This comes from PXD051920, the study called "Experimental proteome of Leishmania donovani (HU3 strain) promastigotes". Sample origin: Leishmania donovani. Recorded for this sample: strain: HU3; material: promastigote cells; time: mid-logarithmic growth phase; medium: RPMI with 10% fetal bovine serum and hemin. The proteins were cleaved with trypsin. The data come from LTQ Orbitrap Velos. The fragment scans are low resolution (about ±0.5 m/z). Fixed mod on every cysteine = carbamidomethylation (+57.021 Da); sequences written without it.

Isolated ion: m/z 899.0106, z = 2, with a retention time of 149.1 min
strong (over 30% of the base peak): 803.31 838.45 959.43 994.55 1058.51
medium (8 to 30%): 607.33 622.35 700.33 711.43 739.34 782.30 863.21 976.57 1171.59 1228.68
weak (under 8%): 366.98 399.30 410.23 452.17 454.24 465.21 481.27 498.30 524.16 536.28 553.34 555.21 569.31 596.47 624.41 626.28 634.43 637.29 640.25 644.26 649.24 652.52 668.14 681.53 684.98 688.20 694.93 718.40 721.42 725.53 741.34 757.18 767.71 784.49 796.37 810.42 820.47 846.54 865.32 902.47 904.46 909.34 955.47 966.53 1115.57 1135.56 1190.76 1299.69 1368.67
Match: LVADVAGIVGVPVAAGCTK [confident, 99%]
Elemental formula: C79H137N21O24S; Precursor mass error: +11.1 ppm; Backbone bonds with an ion: 11 of 18; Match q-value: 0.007; Order not shown by the fragments: L1-D4, P12-V13, G16-K19
Ion assignments:
- 399.30: b4
- 465.21: y4
- 498.30: b5
- 536.28: y5
- 569.31: b6
- 607.33: y6
- 626.28: b7
- 688.20: y7-H2O
- 700.33: y15^2
- 711.43: a8
- 721.42: b8-H2O
- 739.34: b8
- 803.31: y8
- 810.42: a9
- 820.47: b9-H2O
- 838.45: b9
- 902.47: y9
- 959.43: y10
- 966.53: a11
- 976.57: b11-H2O
- 994.55: b11
- 1058.51: y11
- 1171.59: y12
- 1190.76: b13
- 1228.68: y13
- 1299.69: y14